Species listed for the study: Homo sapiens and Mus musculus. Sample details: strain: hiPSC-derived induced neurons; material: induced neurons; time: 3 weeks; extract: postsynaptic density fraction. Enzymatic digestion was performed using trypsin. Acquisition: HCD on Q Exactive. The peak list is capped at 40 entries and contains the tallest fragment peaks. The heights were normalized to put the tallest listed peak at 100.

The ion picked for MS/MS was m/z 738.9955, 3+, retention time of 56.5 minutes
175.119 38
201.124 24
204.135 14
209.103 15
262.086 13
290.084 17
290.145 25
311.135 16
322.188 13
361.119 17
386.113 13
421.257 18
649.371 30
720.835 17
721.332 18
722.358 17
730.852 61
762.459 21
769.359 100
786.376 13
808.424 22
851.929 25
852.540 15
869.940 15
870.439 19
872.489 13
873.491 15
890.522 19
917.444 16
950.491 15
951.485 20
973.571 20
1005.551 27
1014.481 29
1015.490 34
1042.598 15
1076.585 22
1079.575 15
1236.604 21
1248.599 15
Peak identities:
769.359 → y12++
175.119 → y1
290.145 → y2
721.332 → y11++ 13C
361.119 → b3
290.084 → b2
720.835 → y11++
262.086 → a2
Ranked matches:
- C[Carbamidomethyl]EAM[Oxidation]AVPPADFQWYKDDR - 90%
Chemical formula: C97H139N25O31S2
Calculated mass: 2213.9510 Da
Share of listed intensity explained: 27%
Bonds covered: 6 of 17
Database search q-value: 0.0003
Order not fixed by the main ion series: C1-E2, M4-V6, P8-D16